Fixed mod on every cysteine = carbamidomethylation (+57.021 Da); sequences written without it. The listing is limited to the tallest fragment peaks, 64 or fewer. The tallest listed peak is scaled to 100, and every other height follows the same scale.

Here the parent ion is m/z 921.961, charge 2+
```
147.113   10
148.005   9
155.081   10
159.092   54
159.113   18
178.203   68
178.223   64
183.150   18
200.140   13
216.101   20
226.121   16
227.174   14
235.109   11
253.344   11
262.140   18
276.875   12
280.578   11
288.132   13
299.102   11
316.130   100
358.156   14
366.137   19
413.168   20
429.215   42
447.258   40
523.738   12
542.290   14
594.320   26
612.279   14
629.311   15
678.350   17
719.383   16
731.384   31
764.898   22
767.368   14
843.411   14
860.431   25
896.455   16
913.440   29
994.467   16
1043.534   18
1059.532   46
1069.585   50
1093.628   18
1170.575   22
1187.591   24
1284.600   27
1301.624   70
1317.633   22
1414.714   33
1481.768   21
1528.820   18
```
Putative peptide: WELLNQAQEHFGKDK [0.99]
Modified residues: none
Elemental formula: C83H123N23O25
Theoretical neutral mass: 1841.9060 Da
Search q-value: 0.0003
Termini: one end was not made by the enzyme
What each peak is: 147.113 y1; 262.140 y2; 447.258 y4; 594.320 y5; 731.384 y6; 860.431 y7; 1059.532 y9; 1187.591 y10; 1301.624 y11; 1414.714 y12; 316.130 b2; 429.215 b3; 542.290 b4; 843.411 y7-17; 1170.575 y10-17; 1284.600 y11-17; 767.368 b6-17; 288.132 a2; 913.440 precursor-17(2+); 159.092 imm(W)

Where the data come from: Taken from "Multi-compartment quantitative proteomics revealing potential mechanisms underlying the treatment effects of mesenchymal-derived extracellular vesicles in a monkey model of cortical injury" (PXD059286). Species: Macaca mulatta. Conditions of this sample: material: depleted plasma; health: cortical injury of primary motor cortex; time: 14 days after injury (before second infusion). Proteolysis: trypsin. Mass spectrometer: Orbitrap Fusion Lumos. Fragmentation method: HCD.